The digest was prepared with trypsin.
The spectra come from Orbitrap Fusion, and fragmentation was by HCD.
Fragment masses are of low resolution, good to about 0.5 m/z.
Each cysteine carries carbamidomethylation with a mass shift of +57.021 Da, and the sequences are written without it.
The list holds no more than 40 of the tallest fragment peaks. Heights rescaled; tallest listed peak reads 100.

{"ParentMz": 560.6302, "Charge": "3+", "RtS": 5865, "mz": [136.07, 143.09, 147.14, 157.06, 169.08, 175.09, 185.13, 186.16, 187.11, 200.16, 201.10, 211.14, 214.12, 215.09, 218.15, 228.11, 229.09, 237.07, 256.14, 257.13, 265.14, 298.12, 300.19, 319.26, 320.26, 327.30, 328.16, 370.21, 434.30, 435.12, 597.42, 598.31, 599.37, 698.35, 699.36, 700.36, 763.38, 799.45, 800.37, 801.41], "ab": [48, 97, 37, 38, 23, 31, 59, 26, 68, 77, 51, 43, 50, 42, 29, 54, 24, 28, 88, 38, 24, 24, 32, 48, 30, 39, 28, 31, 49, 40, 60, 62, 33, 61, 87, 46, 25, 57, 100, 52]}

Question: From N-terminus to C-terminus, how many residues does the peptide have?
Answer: Length: 16 residues.

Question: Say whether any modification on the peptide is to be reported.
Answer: Nope.

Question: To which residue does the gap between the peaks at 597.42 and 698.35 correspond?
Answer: The gap amounts to 100.93; the matching residue is threonine (T) at residue mass 101.05.

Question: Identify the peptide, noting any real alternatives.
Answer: AALVNLGELTTYDTAK
Confidence in the match: 99%

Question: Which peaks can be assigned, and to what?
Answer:
136.07 imm(Y)
143.09 b2
147.14 y1
200.16 y2-18
218.15 y2
256.14 b3
319.26 y3
434.30 y4
597.42 y5
698.35 y6
799.45 y7

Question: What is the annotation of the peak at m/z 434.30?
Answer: Ion y4 is the peak at m/z 434.30: the last 4 residues (DTAK), charge 1+.

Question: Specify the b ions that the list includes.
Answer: b2 and b3.

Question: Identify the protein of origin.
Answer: Mitochondrial carrier protein (AB1Y20_003624, A0AB34J5C6), residues 220 to 235.

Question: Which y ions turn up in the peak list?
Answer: y1, y2, y3, y4, y5, y6 and y7.